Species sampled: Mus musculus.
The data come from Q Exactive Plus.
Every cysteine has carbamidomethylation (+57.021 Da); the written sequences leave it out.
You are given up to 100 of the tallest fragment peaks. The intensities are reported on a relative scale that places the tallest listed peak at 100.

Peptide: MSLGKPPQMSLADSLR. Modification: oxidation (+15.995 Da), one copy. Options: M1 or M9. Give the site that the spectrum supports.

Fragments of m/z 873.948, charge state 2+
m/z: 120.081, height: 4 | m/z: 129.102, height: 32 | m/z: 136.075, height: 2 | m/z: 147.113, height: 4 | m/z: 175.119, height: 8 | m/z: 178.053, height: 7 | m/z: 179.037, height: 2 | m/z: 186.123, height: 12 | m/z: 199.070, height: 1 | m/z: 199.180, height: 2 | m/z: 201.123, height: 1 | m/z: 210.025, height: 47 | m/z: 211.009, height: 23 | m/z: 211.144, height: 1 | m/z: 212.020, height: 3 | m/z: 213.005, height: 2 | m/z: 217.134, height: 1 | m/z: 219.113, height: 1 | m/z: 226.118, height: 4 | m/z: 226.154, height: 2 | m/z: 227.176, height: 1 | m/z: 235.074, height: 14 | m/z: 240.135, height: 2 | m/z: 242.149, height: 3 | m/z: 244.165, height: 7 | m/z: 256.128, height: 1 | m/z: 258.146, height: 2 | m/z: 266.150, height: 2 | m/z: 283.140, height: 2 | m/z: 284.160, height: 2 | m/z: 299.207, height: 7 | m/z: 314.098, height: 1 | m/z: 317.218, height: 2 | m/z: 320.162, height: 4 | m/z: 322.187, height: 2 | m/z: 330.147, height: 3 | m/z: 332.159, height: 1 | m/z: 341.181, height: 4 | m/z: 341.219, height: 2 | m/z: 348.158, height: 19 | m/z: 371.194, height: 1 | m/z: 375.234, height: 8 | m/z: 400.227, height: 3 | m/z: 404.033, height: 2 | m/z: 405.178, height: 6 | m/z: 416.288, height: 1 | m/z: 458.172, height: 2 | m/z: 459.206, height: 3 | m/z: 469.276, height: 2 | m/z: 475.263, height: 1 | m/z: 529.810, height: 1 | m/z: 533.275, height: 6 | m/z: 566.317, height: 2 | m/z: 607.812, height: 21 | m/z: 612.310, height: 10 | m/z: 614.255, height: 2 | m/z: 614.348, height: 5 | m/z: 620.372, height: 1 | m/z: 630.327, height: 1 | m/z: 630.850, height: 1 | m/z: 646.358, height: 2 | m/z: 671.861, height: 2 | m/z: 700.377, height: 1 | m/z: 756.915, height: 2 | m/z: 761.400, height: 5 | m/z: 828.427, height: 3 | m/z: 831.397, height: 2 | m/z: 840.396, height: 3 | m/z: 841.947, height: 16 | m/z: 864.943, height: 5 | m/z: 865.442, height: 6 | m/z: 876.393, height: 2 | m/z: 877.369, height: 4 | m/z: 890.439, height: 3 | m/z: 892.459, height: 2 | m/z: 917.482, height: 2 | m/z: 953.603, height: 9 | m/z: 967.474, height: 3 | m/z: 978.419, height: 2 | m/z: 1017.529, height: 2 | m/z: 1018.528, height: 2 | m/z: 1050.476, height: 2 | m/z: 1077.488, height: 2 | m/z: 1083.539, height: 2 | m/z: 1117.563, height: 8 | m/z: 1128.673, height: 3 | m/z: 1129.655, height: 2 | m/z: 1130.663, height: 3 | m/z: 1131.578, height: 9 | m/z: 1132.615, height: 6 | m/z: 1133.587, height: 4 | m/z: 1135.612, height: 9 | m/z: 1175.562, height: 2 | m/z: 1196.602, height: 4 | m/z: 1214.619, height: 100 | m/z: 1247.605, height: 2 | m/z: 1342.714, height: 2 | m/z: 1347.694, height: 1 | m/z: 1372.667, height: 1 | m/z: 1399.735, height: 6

The modification resides on M1; written in full, M[+15.9949]SLGKPPQMSLADSLR. Agreement with b3 at 348.158, y11^2 at 607.812 and y11 at 1214.619 is found for M1 but not for M9.

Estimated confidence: 99%
What each peak is: 175.119 -> y1; 375.234 -> y3; 892.459 -> y8; 1117.563 -> y10; 1214.619 -> y11; 607.812 -> y11^2; 1342.714 -> y12; 671.861 -> y12^2; 1399.735 -> y13; 700.377 -> y13^2; 756.915 -> y14^2; 235.074 -> b2; 348.158 -> b3; 405.178 -> b4; 533.275 -> b5; 630.327 -> b6; 1372.667 -> b13; 1196.602 -> y11-H2O; 284.160 -> b3-CH4SO; 330.147 -> b3-H2O; 341.181 -> b4-CH4SO; 469.276 -> b5-CH4SO; 612.310 -> b6-H2O; 320.162 -> a3; 841.947 -> parent-CH4SO^2; 864.943 -> parent-H2O^2; 865.442 -> parent-NH3^2; 186.123 -> int. GK; 201.123 -> int. SL; 226.118 -> int. PQ; 226.154 -> int. KP; 240.135 -> int. SLG-H2O; 258.146 -> int. SLG; 299.207 -> int. LGK; 332.159 -> int. MSL